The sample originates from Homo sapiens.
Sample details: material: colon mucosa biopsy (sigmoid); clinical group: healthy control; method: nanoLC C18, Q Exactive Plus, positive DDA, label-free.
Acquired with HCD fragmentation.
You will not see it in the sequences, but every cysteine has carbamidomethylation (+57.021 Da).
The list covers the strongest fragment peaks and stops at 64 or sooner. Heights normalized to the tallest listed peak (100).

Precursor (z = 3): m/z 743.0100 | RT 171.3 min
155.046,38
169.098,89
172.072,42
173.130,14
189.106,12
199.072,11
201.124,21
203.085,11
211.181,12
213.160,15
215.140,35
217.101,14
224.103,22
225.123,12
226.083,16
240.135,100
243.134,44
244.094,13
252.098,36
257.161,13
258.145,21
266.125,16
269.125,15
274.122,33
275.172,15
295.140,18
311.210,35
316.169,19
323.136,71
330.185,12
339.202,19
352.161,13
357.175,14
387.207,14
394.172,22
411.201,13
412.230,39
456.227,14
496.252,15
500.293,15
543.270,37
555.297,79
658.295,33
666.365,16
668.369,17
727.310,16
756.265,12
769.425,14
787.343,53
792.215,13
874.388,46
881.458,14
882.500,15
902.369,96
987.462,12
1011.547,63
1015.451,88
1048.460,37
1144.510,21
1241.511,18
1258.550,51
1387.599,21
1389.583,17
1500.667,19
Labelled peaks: y2 = 275.172; y3 = 412.230; y4 = 543.270; y5 = 658.295; y6 = 787.343; y6++ = 394.172; y7 = 902.369; y8 = 1015.451; y9 = 1144.510; y10 = 1258.550; y11 = 1387.599; y12 = 1500.667; y2-H2O = 257.161; y2-NH3 = 258.145; y10-NH3 = 1241.511; internal-PAA = 240.135; internal-PAAV = 339.202; internal-LEN = 357.175; internal-CLL = 387.207
Suggested sequence: NPAAVCLLENELDEDMHQK via the M+1 peak
ID confidence: weak, 45%
Other contenders: N(+0.98)PAAVCLLENELDEDMHQK [weak, 45%]
A deamidated peptide is hard to tell from a heavier isotope of the unmodified one.
Species: Homo sapiens